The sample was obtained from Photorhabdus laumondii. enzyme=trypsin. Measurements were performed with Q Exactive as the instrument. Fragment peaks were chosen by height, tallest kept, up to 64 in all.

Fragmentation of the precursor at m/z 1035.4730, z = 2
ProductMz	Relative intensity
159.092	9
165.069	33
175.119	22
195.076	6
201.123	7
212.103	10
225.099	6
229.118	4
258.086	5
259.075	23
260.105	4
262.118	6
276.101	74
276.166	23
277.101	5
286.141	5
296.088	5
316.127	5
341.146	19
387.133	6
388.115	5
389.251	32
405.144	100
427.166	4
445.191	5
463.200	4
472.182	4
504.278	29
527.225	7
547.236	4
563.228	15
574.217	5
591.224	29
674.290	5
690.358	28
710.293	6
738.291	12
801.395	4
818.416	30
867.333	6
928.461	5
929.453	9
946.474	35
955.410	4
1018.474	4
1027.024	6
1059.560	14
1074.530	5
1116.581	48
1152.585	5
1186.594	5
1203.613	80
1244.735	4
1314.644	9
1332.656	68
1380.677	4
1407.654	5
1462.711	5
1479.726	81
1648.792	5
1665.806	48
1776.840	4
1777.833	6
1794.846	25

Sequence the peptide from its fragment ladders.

The precursor appears at m/z 1035.4730 with charge 2+; its neutral mass is 2068.931 Da.

From the C-terminus, the y series, with water plus one proton (19.018) as its origin:
y1 175.119: +156.101 = R
y2 276.166: +101.047 = T
y3 389.251: +113.085 = L/I
y4 504.278: +115.027 = D
y5 690.358: +186.080 = W
y6 818.416: +128.058 = Q
y7 946.474: +128.058 = Q
y8 1059.560: +113.086 = L/I
y9 1116.581: +57.021 = G
y10 1203.613: +87.032 = S
y11 1332.656: +129.043 = E
y12 1479.726: +147.070 = F
y13 1665.806: +186.080 = W
Beyond the last y ion, up to the whole peptide (MH+): 404.13 = a gap of unknown composition

For the b series, read from the N-terminus and start from a proton (1.007):
b2 276.101: +275.094 = possibly M(+15.99) + Q
b3 405.144: +129.043 = E
b4 591.224: +186.080 = W
b5 738.291: +147.067 = F
b6 867.333: +129.042 = E

Together the steps give <275.094>EWFESGLQQWDLTR, with each open stretch written as its mass. Mass does not tell L from I, so L stands for either.

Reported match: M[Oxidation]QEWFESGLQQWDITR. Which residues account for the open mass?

Gap 275.094 -> M[Oxidation]Q (275.094)
The peptide's calculated mass is 2068.931 Da.

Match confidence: confident, 99%
Ions assigned:
159.092: imm. W
175.119: y1
201.123: int DI-CO
212.103: b2-CH4SO
229.118: int DI
259.075: b2-NH3
276.101: b2
276.166: y2
277.101: b2 isotope
316.127: int EW
341.146: b3-CH4SO
387.133: b3-H2O
388.115: b3-NH3
389.251: y3
405.144: b3
445.191: int EWF-H2O
463.200: int EWF
504.278: y4
527.225: b4-CH4SO
563.228: a4
591.224: b4
674.290: b5-CH4SO
690.358: y5
710.293: a5
738.291: b5
801.395: y6-NH3
818.416: y6
867.333: b6
928.461: y7-H2O
929.453: y7-NH3
946.474: y7
1059.560: y8
1116.581: y9
1186.594: y10-NH3
1203.613: y10
1314.644: y11-H2O
1332.656: y11
1479.726: y12
1665.806: y13
1776.840: y14-H2O
1777.833: y14-NH3